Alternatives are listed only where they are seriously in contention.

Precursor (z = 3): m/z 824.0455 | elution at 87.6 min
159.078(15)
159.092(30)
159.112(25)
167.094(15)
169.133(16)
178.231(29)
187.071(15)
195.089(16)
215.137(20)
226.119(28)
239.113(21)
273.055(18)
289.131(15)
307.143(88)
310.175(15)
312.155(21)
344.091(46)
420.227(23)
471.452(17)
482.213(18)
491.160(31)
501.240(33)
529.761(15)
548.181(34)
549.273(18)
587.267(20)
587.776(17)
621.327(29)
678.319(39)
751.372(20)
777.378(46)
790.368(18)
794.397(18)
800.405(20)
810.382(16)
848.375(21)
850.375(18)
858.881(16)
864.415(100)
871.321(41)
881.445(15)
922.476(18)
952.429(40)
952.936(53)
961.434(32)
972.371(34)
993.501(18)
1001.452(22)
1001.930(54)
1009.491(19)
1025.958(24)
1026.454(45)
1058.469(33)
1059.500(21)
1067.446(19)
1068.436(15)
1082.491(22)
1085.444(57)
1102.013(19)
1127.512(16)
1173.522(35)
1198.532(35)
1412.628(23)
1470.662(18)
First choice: C(pyrocam)EAFGWHTIIVDGHSVEELC(cam)K - leaning, 75%; something unlisted - doubtful, 25%
Observed mass: 2469.115 Da
Assignments:
y7 864.415
y2 307.143
b9 1085.444
b17-H2O(2+) isotope 952.936
b3 344.091
y6 777.378
b18(2+) isotope 1026.454
b7 871.321
b17-H2O(2+) 952.429
y5 678.319
y10 1173.522
b10 1198.532
b5 548.181
b8 972.371
y8(2+) 501.240
b17(2+) 961.434
b4 491.160
Imm-W 159.092
b18(2+) 1025.958
y3 420.227
b12 1412.628
b19(2+) 1082.491
internal-HT 239.113
y10(2+) 587.267
y14(2+) 800.405
internal-TI 215.137
b9-H2O 1067.446
b2 273.055
internal-GWHT 482.213
y4 549.273
internal-GH 195.089
internal-GH-CO 167.094
y9(2+) 529.761
y2-H2O 289.131

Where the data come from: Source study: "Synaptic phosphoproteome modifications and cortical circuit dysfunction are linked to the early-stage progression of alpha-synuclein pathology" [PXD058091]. Organism: Mus musculus. Sample conditions: strain: C57; material: sensorimotor cortex homogenate; treatment: alpha-synuclein preformed fibrils; time: 3 months post-injection; extract: phosphopeptide enrichment (PolyMAC). Proteins were proteolysed with trypsin. For these measurements the instrument was Orbitrap Fusion Lumos and fragmentation was done by HCD.